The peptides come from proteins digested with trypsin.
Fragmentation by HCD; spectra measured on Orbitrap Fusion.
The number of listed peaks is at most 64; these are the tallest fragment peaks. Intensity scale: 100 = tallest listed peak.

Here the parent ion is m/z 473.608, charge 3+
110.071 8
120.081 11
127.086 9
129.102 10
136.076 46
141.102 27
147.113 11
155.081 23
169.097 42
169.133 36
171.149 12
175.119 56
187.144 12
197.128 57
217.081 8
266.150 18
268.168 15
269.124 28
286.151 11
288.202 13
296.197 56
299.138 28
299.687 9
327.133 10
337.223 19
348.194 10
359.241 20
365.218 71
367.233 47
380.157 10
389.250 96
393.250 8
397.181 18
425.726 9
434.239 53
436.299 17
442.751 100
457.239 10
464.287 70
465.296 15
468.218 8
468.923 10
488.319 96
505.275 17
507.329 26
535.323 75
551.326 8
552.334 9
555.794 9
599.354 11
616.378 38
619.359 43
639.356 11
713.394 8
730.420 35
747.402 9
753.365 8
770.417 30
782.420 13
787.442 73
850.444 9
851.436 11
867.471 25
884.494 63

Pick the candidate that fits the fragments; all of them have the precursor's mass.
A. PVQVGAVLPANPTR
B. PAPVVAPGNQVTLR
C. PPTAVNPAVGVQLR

Answer B: PAPVVAPGNQVTLR. Ion types: b and y; matched: 2 for A, 14 for B and 2 for C.

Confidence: firm, 99%
Peak identities: 175.119 y1+, 288.202 y2+, 389.250 y3+, 488.319 y4+, 616.378 y5+, 730.420 y6+, 787.442 y7+, 884.494 y8+, 442.751 y8++, 169.097 b2+, 266.150 b3+, 365.218 b4+, 464.287 b5+, 535.323 b6+, 599.354 y5-NH3+, 299.687 y5-H2O++, 713.394 y6-NH3+, 770.417 y7-NH3+, 867.471 y8-NH3+, 434.239 y8-NH3++, 141.102 a2+, 337.223 a4+, 507.329 a6+, 127.086 int(PG-CO), 155.081 int(PG), 169.133 int(PV-CO), 197.128 int(PV), 269.124 int(PGN), 296.197 int(PVV), 367.233 int(APVV), 397.181 int(PGNQ)